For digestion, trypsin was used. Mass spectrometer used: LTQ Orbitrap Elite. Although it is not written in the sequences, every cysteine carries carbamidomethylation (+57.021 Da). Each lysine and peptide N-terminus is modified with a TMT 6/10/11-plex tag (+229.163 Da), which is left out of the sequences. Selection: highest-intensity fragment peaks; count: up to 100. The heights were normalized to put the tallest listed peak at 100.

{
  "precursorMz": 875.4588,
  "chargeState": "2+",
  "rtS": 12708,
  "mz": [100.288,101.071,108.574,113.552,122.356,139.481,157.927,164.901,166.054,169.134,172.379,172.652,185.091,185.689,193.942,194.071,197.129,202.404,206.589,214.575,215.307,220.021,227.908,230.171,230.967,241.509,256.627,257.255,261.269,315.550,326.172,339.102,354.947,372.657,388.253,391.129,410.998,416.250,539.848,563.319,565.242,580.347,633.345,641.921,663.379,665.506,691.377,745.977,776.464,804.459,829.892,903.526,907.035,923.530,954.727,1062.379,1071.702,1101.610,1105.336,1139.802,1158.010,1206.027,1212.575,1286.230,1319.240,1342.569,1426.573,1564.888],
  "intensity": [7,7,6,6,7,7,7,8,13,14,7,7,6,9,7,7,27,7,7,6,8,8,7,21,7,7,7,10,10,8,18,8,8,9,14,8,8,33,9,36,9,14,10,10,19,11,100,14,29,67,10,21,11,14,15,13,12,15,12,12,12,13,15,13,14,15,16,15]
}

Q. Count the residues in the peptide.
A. Length: 12 residues.

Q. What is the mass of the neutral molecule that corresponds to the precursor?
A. It is 1748.903 Da, since (m/z − 1.00728) × 2 gives that value.

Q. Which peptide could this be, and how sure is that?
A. WFQLVPVELQDM[+15.9949]
Confidence in the match: very strong

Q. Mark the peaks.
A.
b(3) 691.377
b(4) 804.459
b(2) 563.319
b(1) 416.250
a(4) 776.464
tag ion 230.171
b(5) 903.526
a(3) 663.379
PVE internal 326.172
a(1) 388.253
y(1) 166.054
y(3)-H2O 391.129
imm Q 101.071

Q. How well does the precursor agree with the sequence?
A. The theoretical m/z is 875.4578, which gives an error of +1.1 ppm.

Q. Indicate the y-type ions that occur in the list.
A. y1.

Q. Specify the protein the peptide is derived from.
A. Cytochrome c oxidase subunit 5b (MGAL_10B081062, A0A8B6G2D2), residues 172 to 183.